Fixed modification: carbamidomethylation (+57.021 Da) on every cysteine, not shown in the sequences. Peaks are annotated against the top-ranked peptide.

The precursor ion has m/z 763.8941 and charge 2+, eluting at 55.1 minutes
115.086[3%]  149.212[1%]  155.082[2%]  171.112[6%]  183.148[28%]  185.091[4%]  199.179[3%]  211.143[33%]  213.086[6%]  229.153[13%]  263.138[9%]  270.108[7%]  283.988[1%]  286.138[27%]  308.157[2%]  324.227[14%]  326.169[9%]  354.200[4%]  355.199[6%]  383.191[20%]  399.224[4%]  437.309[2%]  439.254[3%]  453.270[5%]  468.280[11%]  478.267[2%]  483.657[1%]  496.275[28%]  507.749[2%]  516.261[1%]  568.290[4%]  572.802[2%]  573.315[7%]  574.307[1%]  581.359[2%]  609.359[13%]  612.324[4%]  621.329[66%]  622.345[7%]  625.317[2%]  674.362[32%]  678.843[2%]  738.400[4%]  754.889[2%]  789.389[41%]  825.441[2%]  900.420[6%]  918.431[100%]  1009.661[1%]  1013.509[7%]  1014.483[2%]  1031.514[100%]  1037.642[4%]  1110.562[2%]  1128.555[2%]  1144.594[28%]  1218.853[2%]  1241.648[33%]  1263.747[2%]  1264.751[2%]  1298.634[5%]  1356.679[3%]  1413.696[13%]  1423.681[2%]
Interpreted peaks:
1031.514,y9
918.431,y8
621.329,y11(2+)
789.389,y7
211.143,y2-H2O
1241.648,y11
674.362,y6
496.275,b5
1144.594,y10
286.138,b3
383.191,b4
324.227,internal PLL
229.153,y2
609.359,b6
1413.696,y13
468.280,a5
326.169,internal DPL
1013.509,y9-H2O
270.108,internal GDP
573.315,y5
171.112,b2
213.086,internal DP
900.420,y8-H2O
355.199,a4
453.270,internal PLLE
1298.634,b12
612.324,y11-H2O(2+)
185.091,internal DP-CO
738.400,b7
1356.679,y12
439.254,internal DPLL
678.843,y12(2+)
1014.483,y9-NH3
581.359,a6
478.267,b5-H2O
155.082,internal GP
754.889,prec-H2O(2+)
507.749,y9-NH3(2+)
572.802,y10(2+)
516.261,y9(2+)
Top candidate: IGDPLLEDTRMGPL (very strong, 99%)
PTMs: none | Molecular formula: C66H111N17O22S | Calculated monoisotopic mass: 1525.7810 Da | Backbone bonds with an ion: 10 of 13 | Protein match: 4-trimethylaminobutyraldehyde dehydrogenase (ALDH9A1, P49189) | Protein positions: 317-330 | Taxon: Homo sapiens | Precursor neutral mass: 1525.774 Da

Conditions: The material is from Homo sapiens. Fragmented using HCD.